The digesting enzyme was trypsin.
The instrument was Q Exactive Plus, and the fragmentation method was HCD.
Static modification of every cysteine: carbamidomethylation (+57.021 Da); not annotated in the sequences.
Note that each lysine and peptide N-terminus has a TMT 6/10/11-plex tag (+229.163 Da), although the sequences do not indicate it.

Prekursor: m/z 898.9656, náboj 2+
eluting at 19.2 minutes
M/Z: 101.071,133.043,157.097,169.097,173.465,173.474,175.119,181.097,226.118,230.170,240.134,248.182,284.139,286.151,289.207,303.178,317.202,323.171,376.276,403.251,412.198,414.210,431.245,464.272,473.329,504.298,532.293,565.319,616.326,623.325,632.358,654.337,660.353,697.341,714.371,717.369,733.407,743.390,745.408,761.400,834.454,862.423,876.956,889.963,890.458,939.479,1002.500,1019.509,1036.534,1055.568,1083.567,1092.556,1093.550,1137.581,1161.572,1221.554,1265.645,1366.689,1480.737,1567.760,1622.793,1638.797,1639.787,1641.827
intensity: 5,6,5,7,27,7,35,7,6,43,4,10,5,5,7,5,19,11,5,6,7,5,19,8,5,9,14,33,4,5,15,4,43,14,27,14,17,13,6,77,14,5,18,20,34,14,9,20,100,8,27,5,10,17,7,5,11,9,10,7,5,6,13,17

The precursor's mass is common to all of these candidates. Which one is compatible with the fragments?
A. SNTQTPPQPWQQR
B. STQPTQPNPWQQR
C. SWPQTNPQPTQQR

Which one? A, SNTQTPPQPWQQR.

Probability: 99%
Labelled peaks:
* 175.119 = y(1)+
* 303.178 = y(2)+
* 714.371 = y(5)+
* 939.479 = y(7)+
* 1036.534 = y(8)+
* 1137.581 = y(9)+
* 1265.645 = y(10)+
* 1480.737 = y(12)+
* 317.202 = b(1)+
* 431.245 = b(2)+
* 532.293 = b(3)+
* 660.353 = b(4)+
* 761.400 = b(5)+
* 1083.567 = b(8)+
* 1366.689 = b(10)+
* 286.151 = y(2)-NH3+
* 414.210 = y(3)-NH3+
* 697.341 = y(5)-NH3+
* 1019.509 = y(8)-NH3+
* 743.390 = b(5)-H2O+
* 289.207 = a(1)+
* 403.251 = a(2)+
* 504.298 = a(3)+
* 632.358 = a(4)+
* 733.407 = a(5)+
* 1055.568 = a(8)+
* 889.963 = precursor-H2O++
* 890.458 = precursor-NH3++
* 226.118 = int(PQ)
* 284.139 = int(PW)
* 323.171 = int(PPQ)
* 412.198 = int(QPW)
* 101.071 = imm Q
* 230.170 = tag ion